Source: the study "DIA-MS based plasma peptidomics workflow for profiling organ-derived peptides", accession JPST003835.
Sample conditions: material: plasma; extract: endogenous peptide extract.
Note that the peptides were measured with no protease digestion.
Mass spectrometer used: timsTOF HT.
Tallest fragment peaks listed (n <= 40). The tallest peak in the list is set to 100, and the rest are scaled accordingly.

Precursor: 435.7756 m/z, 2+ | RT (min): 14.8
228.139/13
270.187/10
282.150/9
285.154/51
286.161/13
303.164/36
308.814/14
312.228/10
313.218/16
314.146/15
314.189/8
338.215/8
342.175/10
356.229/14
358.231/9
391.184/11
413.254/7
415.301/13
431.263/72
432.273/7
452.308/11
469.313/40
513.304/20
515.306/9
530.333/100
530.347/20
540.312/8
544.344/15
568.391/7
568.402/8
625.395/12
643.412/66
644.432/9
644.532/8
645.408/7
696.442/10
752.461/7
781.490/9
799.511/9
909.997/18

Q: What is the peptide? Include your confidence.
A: AGVLVKQGV
Estimated probability: 0.99

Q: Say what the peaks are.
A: y3 = 303.16, internal-VLV = 312.23, internal-VKQ = 356.23, y4-H2O = 413.25, y4 = 431.26, internal-LVKQ = 469.31, y5-NH3 = 513.30, y5 = 530.33, b6 = 568.39, y6 = 643.41, b7 = 696.44, y8 = 799.51

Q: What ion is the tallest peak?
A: The peak at m/z 530.333 is assigned to y5, which represents the last 5 residues (VKQGV), charge 1+.

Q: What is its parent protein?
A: Acyl-CoA synthetase short-chain family member 3, mitochondrial (Acss3, Q14DH7), residues 152 to 160.

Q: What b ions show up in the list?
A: b6 and b7.